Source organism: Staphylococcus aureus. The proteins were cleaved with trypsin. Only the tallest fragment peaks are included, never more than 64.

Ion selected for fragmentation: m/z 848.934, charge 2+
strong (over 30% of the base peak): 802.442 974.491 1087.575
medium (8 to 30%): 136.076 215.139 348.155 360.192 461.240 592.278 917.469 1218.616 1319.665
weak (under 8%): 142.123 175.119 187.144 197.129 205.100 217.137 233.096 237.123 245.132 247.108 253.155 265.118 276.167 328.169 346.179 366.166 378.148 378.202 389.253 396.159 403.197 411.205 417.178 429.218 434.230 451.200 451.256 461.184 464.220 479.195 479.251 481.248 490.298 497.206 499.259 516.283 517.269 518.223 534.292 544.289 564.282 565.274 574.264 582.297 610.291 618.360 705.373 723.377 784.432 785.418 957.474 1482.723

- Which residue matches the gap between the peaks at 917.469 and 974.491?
  The gap equals 57.022 and corresponds to glycine (G), which has a residue mass of 57.021.

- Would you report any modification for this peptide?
  No, none.

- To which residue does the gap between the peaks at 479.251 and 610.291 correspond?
  Gap 131.040: methionine (M), residue mass 131.040.

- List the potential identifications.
  1. ITYTMIGDPSQTITR	0.99

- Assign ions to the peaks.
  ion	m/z
Y immonium	136.076
y1	175.119
a2	187.144
b2-H2O	197.129
int. TM-CO	205.100
b2	215.139
int. MI-CO	217.137
int. TM	233.096
int. TY-CO	237.123
int. MI	245.132
int. TY-H2O	247.108
int. TY	265.118
y2	276.167
int. TMI-H2O	328.169
int. TMI	346.179
int. TYT-H2O	348.155
b3-H2O	360.192
int. TYT	366.166
int. YTM-H2O	378.148
b3	378.202
y3	389.253
int. YTM	396.159
int. MIGD	417.178
a4	451.256
b4-H2O	461.240
b4	479.251
y4	490.298
int. TYTM	497.206
y10(2+)	544.289
a5	582.297
b5-H2O	592.278
b5	610.291
y5	618.360
b6	723.377
y7-H2O	784.432
y7-NH3	785.418
y7	802.442
y8	917.469
y9	974.491
y10	1087.575
y11	1218.616
y12	1319.665
y13	1482.723

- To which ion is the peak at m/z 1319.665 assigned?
  m/z 1319.665: y12, the last 12 residues (TMIGDPSQTITR), charge 1+.

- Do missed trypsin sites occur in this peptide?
  None were missed.

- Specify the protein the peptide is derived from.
  Alkyl hydroperoxide reductase C (ahpC, P0A0B5), residues 94 to 108.